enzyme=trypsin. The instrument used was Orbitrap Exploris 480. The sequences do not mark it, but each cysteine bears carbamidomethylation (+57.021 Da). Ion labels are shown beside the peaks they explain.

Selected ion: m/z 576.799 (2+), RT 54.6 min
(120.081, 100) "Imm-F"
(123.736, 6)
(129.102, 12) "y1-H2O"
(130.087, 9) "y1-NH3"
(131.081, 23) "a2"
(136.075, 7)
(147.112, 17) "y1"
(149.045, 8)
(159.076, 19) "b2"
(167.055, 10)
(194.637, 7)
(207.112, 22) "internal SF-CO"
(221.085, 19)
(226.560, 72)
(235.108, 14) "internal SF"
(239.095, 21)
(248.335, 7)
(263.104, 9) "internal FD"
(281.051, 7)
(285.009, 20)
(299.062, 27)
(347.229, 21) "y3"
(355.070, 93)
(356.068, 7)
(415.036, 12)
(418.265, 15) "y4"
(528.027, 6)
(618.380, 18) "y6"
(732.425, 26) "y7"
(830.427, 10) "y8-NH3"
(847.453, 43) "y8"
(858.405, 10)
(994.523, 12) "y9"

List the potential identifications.
ASFDNSLASLK (99%)

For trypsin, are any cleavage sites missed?
Zero.

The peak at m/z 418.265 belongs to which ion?
For m/z 418.265, the assignment is y4: the last 4 residues (ASLK), charge 1+.

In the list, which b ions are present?
b2.

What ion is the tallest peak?
m/z 120.081 is identified as Imm-F, representing the immonium ion of phenylalanine.